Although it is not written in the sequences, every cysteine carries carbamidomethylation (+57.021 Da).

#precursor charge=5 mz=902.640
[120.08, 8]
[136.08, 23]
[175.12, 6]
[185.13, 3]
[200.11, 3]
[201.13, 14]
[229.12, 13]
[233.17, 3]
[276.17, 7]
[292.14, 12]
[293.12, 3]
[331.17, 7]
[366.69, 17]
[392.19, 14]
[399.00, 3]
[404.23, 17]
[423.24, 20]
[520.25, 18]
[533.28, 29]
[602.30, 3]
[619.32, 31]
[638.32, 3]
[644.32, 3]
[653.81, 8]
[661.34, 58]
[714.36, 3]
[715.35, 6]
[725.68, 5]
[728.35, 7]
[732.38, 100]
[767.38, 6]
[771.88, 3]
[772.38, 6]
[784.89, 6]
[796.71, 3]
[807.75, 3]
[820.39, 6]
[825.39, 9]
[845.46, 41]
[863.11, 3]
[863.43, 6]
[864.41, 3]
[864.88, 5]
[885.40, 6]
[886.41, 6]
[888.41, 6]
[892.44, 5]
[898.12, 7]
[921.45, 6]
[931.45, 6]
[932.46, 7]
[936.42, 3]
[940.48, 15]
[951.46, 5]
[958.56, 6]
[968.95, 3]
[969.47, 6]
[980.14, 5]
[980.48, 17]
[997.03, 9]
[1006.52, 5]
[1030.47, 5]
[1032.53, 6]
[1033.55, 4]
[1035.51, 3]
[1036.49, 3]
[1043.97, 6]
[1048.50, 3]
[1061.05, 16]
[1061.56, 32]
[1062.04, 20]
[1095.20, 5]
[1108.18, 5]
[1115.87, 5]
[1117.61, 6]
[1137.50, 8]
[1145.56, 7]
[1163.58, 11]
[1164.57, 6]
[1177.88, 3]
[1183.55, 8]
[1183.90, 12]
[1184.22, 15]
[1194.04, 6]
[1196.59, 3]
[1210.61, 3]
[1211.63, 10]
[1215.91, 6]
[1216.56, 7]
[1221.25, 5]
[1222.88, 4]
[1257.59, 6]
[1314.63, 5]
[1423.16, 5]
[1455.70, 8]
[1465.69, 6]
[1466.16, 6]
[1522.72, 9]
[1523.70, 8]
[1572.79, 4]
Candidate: DLYQVSNTELYEIFTCLGELGAIAQVHAENGDIIAQEQTR (0.90)
Molecular formula: C196H306N52O68S
Monoisotopic mass: 4508.1806 Da
Matched intensity: 58%
From protein: Dihydropyrimidinase-related protein 3 (DPYSL3, Q14195)
Residues: 172-211
Protein's organism: Homo sapiens
Precursor neutral mass: 4508.164 Da
Residues the ladder does not order: D1-L2, S6-N7, E9-L10, Y11-E12, I13-E19, G21-A22, A24-D32
Fragment assignments: 120.08 = Imm-F; 136.08 = Imm-Y; 175.12 = y1; 201.13 = a2; 229.12 = b2; 276.17 = y2; 331.17 = y5^2; 366.69 = y6^2; 392.19 = b3; 404.23 = y3; 423.24 = y7^2; 520.25 = b4; 533.28 = y4; 602.30 = b5-NH3; 619.32 = b5; 644.32 = y5-NH3; 661.34 = y5; 714.36 = y6-H2O; 715.35 = y6-NH3; 732.38 = y6; 820.39 = b7; 845.46 = y7; 921.45 = b8; 940.48 = y17^2; 958.56 = y8; 997.03 = y18^2; 1061.05 = y20^2; 1061.56 = y20^2 M+1; 1117.61 = y21^2; 1145.56 = b10-H2O; 1163.58 = b10; 1455.70 = b12

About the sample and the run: The sample is from Homo sapiens. Enzymatic digestion was performed using trypsin. How were the ions fragmented? By HCD.